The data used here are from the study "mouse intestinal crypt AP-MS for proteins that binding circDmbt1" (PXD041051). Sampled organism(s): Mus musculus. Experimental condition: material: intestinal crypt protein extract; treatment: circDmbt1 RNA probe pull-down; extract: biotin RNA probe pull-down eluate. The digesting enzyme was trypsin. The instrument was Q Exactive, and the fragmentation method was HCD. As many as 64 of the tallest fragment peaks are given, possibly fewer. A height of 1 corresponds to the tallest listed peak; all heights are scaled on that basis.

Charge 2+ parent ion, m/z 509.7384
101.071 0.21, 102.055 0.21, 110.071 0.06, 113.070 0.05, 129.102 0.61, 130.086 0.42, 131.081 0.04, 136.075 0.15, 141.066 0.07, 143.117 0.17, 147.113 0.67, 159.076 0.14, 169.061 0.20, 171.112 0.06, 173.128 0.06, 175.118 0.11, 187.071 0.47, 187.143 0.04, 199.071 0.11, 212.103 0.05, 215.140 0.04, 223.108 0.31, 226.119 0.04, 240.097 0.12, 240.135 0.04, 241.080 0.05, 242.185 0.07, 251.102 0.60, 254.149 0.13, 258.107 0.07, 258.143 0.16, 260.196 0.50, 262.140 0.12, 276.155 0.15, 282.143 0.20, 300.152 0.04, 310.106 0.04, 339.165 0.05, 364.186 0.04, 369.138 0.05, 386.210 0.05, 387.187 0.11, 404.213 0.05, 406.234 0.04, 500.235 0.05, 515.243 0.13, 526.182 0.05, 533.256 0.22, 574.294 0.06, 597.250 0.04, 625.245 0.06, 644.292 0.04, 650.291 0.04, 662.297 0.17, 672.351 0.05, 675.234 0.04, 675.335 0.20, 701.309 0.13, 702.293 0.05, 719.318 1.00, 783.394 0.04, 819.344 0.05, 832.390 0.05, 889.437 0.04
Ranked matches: {"EGLGEEQEK": "99%"}
Chemical formula: C41H67N11O19
Monoisotopic mass: 1017.4615 Da
Precursor mass error: +0.8 ppm
Species: Mus musculus
Neutral mass: 1017.462 Da
Assigned peaks: Q immonium = 101.071; a1 = 102.055; y1-H2O = 129.102; y1-NH3 = 130.086; int(GL-CO) = 143.117; y1 = 147.113; a2 = 159.076; b2-H2O = 169.061; int(GL) = 171.112; b2 = 187.071; int(EQ-H2O) = 240.097; int(EQ) = 258.107; y2-H2O = 258.143; y2 = 276.155; b3-H2O = 282.143; b3 = 300.152; b4-H2O = 339.165; y3-NH3 = 387.187; y3 = 404.213; y4-H2O = 515.243; y4 = 533.256; b6-H2O = 597.250; y5-H2O = 644.292; y5 = 662.297; y6-H2O = 701.309; y6-NH3 = 702.293; y6 = 719.318